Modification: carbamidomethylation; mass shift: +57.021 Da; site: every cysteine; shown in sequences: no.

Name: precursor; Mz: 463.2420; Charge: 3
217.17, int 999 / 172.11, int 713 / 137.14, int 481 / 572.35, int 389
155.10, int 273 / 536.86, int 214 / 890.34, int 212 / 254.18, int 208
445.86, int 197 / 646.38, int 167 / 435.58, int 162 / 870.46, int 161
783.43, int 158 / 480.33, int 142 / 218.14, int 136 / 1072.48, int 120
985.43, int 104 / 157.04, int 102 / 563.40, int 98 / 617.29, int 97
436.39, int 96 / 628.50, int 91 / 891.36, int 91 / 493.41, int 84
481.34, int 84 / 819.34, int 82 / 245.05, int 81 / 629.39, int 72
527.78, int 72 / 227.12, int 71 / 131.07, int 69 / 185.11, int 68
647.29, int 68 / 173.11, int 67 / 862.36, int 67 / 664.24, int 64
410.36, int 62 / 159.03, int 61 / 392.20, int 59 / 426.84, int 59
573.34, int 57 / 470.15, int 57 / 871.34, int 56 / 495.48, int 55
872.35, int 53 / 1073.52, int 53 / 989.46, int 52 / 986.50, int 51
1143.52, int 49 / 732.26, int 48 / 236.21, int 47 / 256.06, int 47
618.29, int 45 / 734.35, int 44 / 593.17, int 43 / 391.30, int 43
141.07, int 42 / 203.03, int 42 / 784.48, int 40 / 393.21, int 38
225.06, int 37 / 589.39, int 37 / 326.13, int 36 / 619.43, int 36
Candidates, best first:
- MIASDSHR[+10.0083]PEVK[+8.0142] [0.99]
Modifications: a heavy SILAC label on R8 and a heavy SILAC label on K12
Elemental formula: C45[13C]12H96N12[15N]6O19S
Calculated monoisotopic mass: 1386.7045 Da
Mass error: -0.2 ppm
Bond coverage: 9 of 11
Protein's organism: Homo sapiens
Precursor neutral mass: 1386.704 Da
Order not shown by the fragments: M1-I2, P9-E10
Peak assignments: 137.14 is y1-H2O | 155.10 is y1 | 217.17 is a2 | 227.12 is b2-H2O | 236.21 is y2-H2O | 245.05 is b2 | 254.18 is y2 | 392.20 is y6 2+ | 435.58 is y7 2+ | 445.86 is b8-H2O 2+ | 480.33 is y4 | 493.41 is y8 2+ | 527.78 is y9-H2O 2+ | 536.86 is y9 2+ | 563.40 is y10-H2O 2+ | 572.35 is y10 2+ | 617.29 is b11 2+ | 646.38 is y5 | 647.29 is y5 isotope | 783.43 is y6 | 784.48 is y6 isotope | 870.46 is y7 | 871.34 is y7 isotope | 890.34 is b8-H2O | 891.36 is b8-H2O isotope | 985.43 is y8 | 986.50 is y8 isotope | 1072.48 is y9 | 1073.52 is y9 isotope | 1143.52 is y10

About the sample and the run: The origin of the sample is Homo sapiens. Measured on Orbitrap Fusion. Fragments were measured at unit resolution, so match them within 0.5 m/z.